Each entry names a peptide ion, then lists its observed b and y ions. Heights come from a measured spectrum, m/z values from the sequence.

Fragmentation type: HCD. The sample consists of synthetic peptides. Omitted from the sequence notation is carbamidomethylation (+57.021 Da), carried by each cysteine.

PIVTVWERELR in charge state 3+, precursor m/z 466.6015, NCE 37
mz:175.12 | ab:390 | assignment:y1
mz:211.14 | ab:210 | assignment:b2
mz:287.18 | ab:90 | assignment:y4^2
mz:288.20 | ab:210 | assignment:y2
mz:351.70 | ab:10 | assignment:y5^2
mz:417.25 | ab:60 | assignment:y3
mz:444.74 | ab:80 | assignment:y6^2
mz:494.27 | ab:110 | assignment:y7^2
mz:544.80 | ab:310 | assignment:y8^2
mz:573.35 | ab:40 | assignment:y4
mz:594.33 | ab:1000 | assignment:y9^2
mz:650.87 | ab:450 | assignment:y10^2
mz:702.39 | ab:20 | assignment:y5
mz:888.47 | ab:50 | assignment:y6
mz:987.54 | ab:20 | assignment:y7
mz:1088.58 | ab:20 | assignment:y8

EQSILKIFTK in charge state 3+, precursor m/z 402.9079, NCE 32
mz:147.11 | ab:670 | assignment:y1
mz:248.16 | ab:840 | assignment:y2
mz:254.66 | ab:30 | assignment:y4^2
mz:258.11 | ab:40 | assignment:b2
mz:318.71 | ab:220 | assignment:y5^2
mz:345.14 | ab:30 | assignment:b3
mz:375.25 | ab:510 | assignment:y6^2
mz:395.23 | ab:900 | assignment:y3
mz:431.79 | ab:110 | assignment:y7^2
mz:458.22 | ab:10 | assignment:b4
mz:475.31 | ab:260 | assignment:y8^2
mz:508.31 | ab:1000 | assignment:y4
mz:636.41 | ab:750 | assignment:y5
mz:749.49 | ab:700 | assignment:y6
mz:812.49 | ab:10 | assignment:b7
mz:862.58 | ab:10 | assignment:y7

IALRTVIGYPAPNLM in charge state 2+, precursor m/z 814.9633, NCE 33
mz:150.06 | ab:50 | assignment:y1
mz:185.13 | ab:20 | assignment:b2
mz:263.14 | ab:90 | assignment:y2
mz:377.19 | ab:40 | assignment:y3
mz:454.31 | ab:50 | assignment:b4
mz:474.24 | ab:860 | assignment:y4
mz:494.30 | ab:40 | assignment:b9^2
mz:542.83 | ab:20 | assignment:b10^2
mz:545.28 | ab:60 | assignment:y5
mz:555.36 | ab:20 | assignment:b5
mz:578.35 | ab:10 | assignment:b11^2
mz:642.33 | ab:280 | assignment:y6
mz:654.43 | ab:100 | assignment:b6
mz:683.90 | ab:20 | assignment:b13^2
mz:767.51 | ab:300 | assignment:b7
mz:805.39 | ab:30 | assignment:y7
mz:824.54 | ab:190 | assignment:b8
mz:862.41 | ab:10 | assignment:y8
mz:987.60 | ab:850 | assignment:b9
mz:1084.65 | ab:40 | assignment:b10
mz:1155.69 | ab:1000 | assignment:b11
mz:1366.78 | ab:80 | assignment:b13

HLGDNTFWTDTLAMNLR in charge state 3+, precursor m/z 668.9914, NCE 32
mz:175.12 | ab:150 | assignment:y1
mz:251.15 | ab:130 | assignment:b2
mz:288.20 | ab:60 | assignment:y2
mz:402.25 | ab:160 | assignment:y3
mz:423.20 | ab:60 | assignment:b4
mz:486.22 | ab:90 | assignment:b8^2
mz:533.29 | ab:430 | assignment:y4
mz:536.75 | ab:20 | assignment:b9^2
mz:537.24 | ab:110 | assignment:b5
mz:604.32 | ab:1000 | assignment:y5
mz:638.29 | ab:420 | assignment:b6
mz:644.78 | ab:30 | assignment:b11^2
mz:717.41 | ab:360 | assignment:y6
mz:785.36 | ab:660 | assignment:b7
mz:818.46 | ab:310 | assignment:y7
mz:933.48 | ab:440 | assignment:y8
mz:971.44 | ab:240 | assignment:b8
mz:1034.53 | ab:420 | assignment:y9
mz:1187.51 | ab:80 | assignment:b10
mz:1220.61 | ab:160 | assignment:y10
mz:1288.56 | ab:30 | assignment:b11

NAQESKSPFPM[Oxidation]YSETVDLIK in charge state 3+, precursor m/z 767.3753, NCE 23
mz:147.11 | ab:30 | assignment:y1
mz:186.09 | ab:130 | assignment:b2
mz:260.20 | ab:10 | assignment:y2
mz:314.15 | ab:180 | assignment:b3
mz:421.70 | ab:40 | assignment:b8^2
mz:443.19 | ab:100 | assignment:b4
mz:488.31 | ab:10 | assignment:y4
mz:495.24 | ab:30 | assignment:b9^2
mz:530.22 | ab:30 | assignment:b5
mz:617.28 | ab:40 | assignment:b11^2
mz:656.33 | ab:1000 | assignment:y11^2
mz:658.32 | ab:20 | assignment:b6
mz:688.42 | ab:60 | assignment:y6
mz:698.81 | ab:10 | assignment:b12^2
mz:745.35 | ab:60 | assignment:b7
mz:778.39 | ab:30 | assignment:y13^2
mz:817.47 | ab:40 | assignment:y7
mz:821.91 | ab:40 | assignment:y14^2
mz:885.95 | ab:60 | assignment:y15^2
mz:904.50 | ab:110 | assignment:y8
mz:929.47 | ab:270 | assignment:y16^2
mz:989.47 | ab:360 | assignment:b9
mz:993.99 | ab:380 | assignment:y17^2
mz:1058.02 | ab:210 | assignment:y18^2
mz:1067.56 | ab:110 | assignment:y9
mz:1214.60 | ab:20 | assignment:y10
mz:1311.65 | ab:90 | assignment:y11

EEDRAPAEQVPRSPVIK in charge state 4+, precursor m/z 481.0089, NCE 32
mz:147.11 | ab:593 | assignment:y1
mz:259.09 | ab:19 | assignment:b2
mz:260.20 | ab:333 | assignment:y2
mz:398.76 | ab:333 | assignment:y7^2
mz:440.93 | ab:333 | assignment:y12^3
mz:448.29 | ab:148 | assignment:y8^2
mz:456.32 | ab:19 | assignment:y4
mz:512.32 | ab:389 | assignment:y9^2
mz:516.64 | ab:74 | assignment:y14^3
mz:530.22 | ab:37 | assignment:b4
mz:554.98 | ab:296 | assignment:y15^3
mz:576.84 | ab:685 | assignment:y10^2
mz:598.00 | ab:167 | assignment:y16^3
mz:601.26 | ab:74 | assignment:b5
mz:612.36 | ab:1000 | assignment:y11^2
mz:660.89 | ab:537 | assignment:y12^2
mz:733.36 | ab:37 | assignment:b13^2
mz:769.35 | ab:19 | assignment:b7
mz:796.50 | ab:500 | assignment:y7
mz:831.42 | ab:37 | assignment:b15^2
mz:895.57 | ab:74 | assignment:y8
mz:1023.63 | ab:37 | assignment:y9
mz:1152.67 | ab:37 | assignment:y10

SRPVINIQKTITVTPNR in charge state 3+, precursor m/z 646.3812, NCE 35
mz:175.12 | ab:519 | assignment:y1
mz:244.14 | ab:74 | assignment:b2
mz:334.20 | ab:74 | assignment:b6^2
mz:386.21 | ab:185 | assignment:y3
mz:390.74 | ab:37 | assignment:b7^2
mz:440.26 | ab:407 | assignment:b4
mz:487.26 | ab:222 | assignment:y4
mz:515.31 | ab:74 | assignment:y9^2
mz:553.35 | ab:370 | assignment:b5
mz:569.34 | ab:222 | assignment:b10^2
mz:586.33 | ab:222 | assignment:y5
mz:667.39 | ab:1000 | assignment:b6
mz:687.38 | ab:852 | assignment:y6
mz:780.47 | ab:296 | assignment:b7
mz:800.46 | ab:519 | assignment:y7
mz:901.51 | ab:926 | assignment:y8
mz:908.53 | ab:481 | assignment:b8
mz:925.55 | ab:111 | assignment:y16^2
mz:1029.61 | ab:333 | assignment:y9
mz:1036.63 | ab:111 | assignment:b9
mz:1157.66 | ab:111 | assignment:y10

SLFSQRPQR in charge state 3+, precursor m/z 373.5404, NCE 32
mz:175.12 | ab:200 | assignment:y1
mz:201.12 | ab:80 | assignment:b2
mz:303.18 | ab:10 | assignment:y2
mz:342.70 | ab:50 | assignment:y5^2
mz:386.21 | ab:300 | assignment:y6^2
mz:400.23 | ab:210 | assignment:y3
mz:459.75 | ab:1000 | assignment:y7^2
mz:516.29 | ab:50 | assignment:y8^2

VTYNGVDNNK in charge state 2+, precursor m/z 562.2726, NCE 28
mz:147.11 | ab:130 | assignment:y1
mz:201.12 | ab:480 | assignment:b2
mz:261.16 | ab:50 | assignment:y2
mz:375.20 | ab:120 | assignment:y3
mz:462.21 | ab:110 | assignment:y8^2
mz:490.23 | ab:270 | assignment:y4
mz:512.74 | ab:70 | assignment:y9^2
mz:589.29 | ab:120 | assignment:y5
mz:646.32 | ab:550 | assignment:y6
mz:760.36 | ab:620 | assignment:y7
mz:923.42 | ab:1000 | assignment:y8
mz:1024.47 | ab:320 | assignment:y9

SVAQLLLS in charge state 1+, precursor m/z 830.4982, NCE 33
mz:187.11 | ab:596 | assignment:b2
mz:219.13 | ab:74 | assignment:y2
mz:258.14 | ab:287 | assignment:b3
mz:386.20 | ab:798 | assignment:b4
mz:499.29 | ab:1000 | assignment:b5
mz:573.36 | ab:32 | assignment:y5
mz:612.37 | ab:404 | assignment:b6
mz:725.46 | ab:53 | assignment:b7

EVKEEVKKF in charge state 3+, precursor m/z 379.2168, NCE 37
mz:166.09 | ab:537 | assignment:y1
mz:261.18 | ab:224 | assignment:y4^2
mz:294.18 | ab:1000 | assignment:y2
mz:357.21 | ab:119 | assignment:b3
mz:422.28 | ab:672 | assignment:y3
mz:454.27 | ab:179 | assignment:y7^2
mz:485.78 | ab:179 | assignment:b8^2
mz:486.26 | ab:179 | assignment:b4
mz:521.34 | ab:90 | assignment:y4
mz:650.39 | ab:75 | assignment:y5
mz:779.43 | ab:90 | assignment:y6

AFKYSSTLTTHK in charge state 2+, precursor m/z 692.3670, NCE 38
mz:147.11 | ab:180 | assignment:y1
mz:219.11 | ab:130 | assignment:b2
mz:284.17 | ab:780 | assignment:y2
mz:347.21 | ab:100 | assignment:b3
mz:385.22 | ab:460 | assignment:y3
mz:486.27 | ab:400 | assignment:y4
mz:510.27 | ab:360 | assignment:b4
mz:583.31 | ab:160 | assignment:y10^2
mz:597.30 | ab:60 | assignment:b5
mz:599.35 | ab:160 | assignment:y5
mz:684.34 | ab:50 | assignment:b6
mz:700.40 | ab:210 | assignment:y6
mz:787.43 | ab:320 | assignment:y7
mz:874.46 | ab:870 | assignment:y8
mz:1037.53 | ab:1000 | assignment:y9
mz:1165.62 | ab:140 | assignment:y10